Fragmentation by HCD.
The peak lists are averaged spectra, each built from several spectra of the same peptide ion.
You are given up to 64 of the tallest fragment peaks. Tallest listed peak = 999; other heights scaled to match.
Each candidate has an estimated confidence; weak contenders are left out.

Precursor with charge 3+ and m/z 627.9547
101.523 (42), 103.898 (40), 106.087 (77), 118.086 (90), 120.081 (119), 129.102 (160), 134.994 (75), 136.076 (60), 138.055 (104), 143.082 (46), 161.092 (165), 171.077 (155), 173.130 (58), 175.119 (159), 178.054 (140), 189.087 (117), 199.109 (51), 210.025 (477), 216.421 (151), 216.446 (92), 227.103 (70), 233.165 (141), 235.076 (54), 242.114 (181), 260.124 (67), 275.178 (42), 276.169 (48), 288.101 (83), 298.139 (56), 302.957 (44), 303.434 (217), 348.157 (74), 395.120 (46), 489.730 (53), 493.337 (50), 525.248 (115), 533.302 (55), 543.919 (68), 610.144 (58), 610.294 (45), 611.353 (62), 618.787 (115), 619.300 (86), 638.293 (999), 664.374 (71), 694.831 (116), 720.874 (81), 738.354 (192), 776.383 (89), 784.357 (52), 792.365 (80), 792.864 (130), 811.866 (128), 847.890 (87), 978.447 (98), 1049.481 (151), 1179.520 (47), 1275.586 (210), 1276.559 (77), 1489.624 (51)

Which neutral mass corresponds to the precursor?
1880.842 Da, i.e. (m/z − 1.00728) × 3.

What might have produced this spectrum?
1) TSAM[Oxidation]SLPEASDNEEKTR - confident

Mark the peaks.
mz,ion
161.09,a2
171.08,b2-H2O
175.12,y1
189.09,b2
199.11,internal PE-CO
227.10,internal PE
235.08,internal M[Oxidation]S
242.11,b3-H2O
260.12,b3
276.17,y2
298.14,internal PEA
348.16,internal M[Oxidation]SL
489.73,y8 2+
525.25,y9 2+
533.30,y4
638.29,y11 2+
694.83,y12 2+
738.35,y13 2+
776.38,y6
811.87,y14 2+
978.45,y8
1049.48,y9
1275.59,y11

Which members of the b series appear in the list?
b2 and b3.

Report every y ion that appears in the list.
y1, y2, y4, y6, y8, y9, y11, y12, y13 and y14.

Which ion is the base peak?
m/z 638.293 is labelled y11 2+, which refers to the last 11 residues (PEASDNEEKTR), charge 2+.